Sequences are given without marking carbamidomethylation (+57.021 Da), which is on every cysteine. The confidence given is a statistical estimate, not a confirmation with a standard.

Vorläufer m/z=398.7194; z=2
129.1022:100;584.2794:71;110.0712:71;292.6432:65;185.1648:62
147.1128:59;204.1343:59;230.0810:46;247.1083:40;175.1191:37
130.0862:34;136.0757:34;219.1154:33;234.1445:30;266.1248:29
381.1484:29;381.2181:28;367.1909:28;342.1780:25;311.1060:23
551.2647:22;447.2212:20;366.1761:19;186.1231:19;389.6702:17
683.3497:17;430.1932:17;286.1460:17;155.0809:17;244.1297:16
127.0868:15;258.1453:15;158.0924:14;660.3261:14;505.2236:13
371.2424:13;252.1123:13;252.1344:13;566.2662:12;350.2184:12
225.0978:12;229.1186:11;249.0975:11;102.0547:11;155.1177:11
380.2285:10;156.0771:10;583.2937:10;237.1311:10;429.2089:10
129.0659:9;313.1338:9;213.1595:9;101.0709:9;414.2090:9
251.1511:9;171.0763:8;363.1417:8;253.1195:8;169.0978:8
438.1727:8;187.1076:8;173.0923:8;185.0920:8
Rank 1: IVHQDGK [probable, 95%]
Precursor error: +0.4 ppm
Intensity explained: 48%
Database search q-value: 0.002
Order taken from the database: Q4-D5
Marked peaks:
mz,ion
101.0709,imm. Q
110.0712,imm. H
129.1022,y1-H2O+
130.0862,y1-NH3+
147.1128,y1+
185.1648,a2+
186.1231,y2-H2O+
187.1076,y2-NH3+
204.1343,y2+
213.1595,b2+
292.6432,y5++
342.1780,y6++
350.2184,b3+
429.2089,y4-H2O+
430.1932,y4-NH3+
438.1727,internal HQDG
447.2212,y4+
566.2662,y5-H2O+
584.2794,y5+
683.3497,y6+

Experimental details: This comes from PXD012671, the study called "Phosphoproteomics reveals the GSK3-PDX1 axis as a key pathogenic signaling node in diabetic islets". Species listed for the study: Homo sapiens and Mus musculus. Conditions of this sample: material: pancreatic islets. Proteolytic enzyme: trypsin. The instrument in this experiment was Q Exactive; ions were fragmented by HCD.